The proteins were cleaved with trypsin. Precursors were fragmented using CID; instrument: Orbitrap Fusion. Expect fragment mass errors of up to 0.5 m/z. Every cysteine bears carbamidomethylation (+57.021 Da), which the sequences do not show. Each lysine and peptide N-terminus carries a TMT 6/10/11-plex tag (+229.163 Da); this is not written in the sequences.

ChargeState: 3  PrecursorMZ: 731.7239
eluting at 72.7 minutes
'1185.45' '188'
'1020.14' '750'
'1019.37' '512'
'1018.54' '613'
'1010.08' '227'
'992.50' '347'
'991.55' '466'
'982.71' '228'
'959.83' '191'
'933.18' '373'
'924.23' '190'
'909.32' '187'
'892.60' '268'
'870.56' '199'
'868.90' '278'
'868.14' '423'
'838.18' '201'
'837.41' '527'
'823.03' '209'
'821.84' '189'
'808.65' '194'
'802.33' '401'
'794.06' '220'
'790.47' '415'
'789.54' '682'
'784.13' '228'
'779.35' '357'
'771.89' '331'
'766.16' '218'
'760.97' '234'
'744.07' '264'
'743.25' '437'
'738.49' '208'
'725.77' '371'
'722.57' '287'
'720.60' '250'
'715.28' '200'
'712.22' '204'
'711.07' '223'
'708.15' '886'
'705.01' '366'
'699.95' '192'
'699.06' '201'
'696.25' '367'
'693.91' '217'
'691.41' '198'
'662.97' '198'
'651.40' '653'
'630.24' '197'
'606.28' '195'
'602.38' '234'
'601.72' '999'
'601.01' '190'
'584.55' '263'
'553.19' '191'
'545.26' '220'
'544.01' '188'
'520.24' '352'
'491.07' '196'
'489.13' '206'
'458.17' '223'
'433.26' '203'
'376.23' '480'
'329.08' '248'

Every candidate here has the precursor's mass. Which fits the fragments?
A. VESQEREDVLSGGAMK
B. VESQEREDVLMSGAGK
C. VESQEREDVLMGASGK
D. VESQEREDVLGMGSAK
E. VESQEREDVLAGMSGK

Choice E, VESQEREDVLAGMSGK.

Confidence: secure, 99%
Ion assignments: y1 (376.23) | y2 (433.26) | y3 (520.24) | y6 (779.35) | y7 (892.60) | y8 (991.55) | y11 2+ (696.25) | y12 2+ (760.97) | y14 2+ (868.14) | y15 2+ (933.18) | b1 (329.08) | b2 (458.17) | b3 (545.26) | b5 (802.33) | b8 2+ (601.72) | b11 2+ (743.25) | b12 2+ (771.89) | b13 2+ (837.41) | b15 2+ (909.32) | y4 or b9 2+ (651.40) | b10 2+ or y5 (708.15) | precursor-H2O 3+ (725.77) | y8 M+1 (992.50)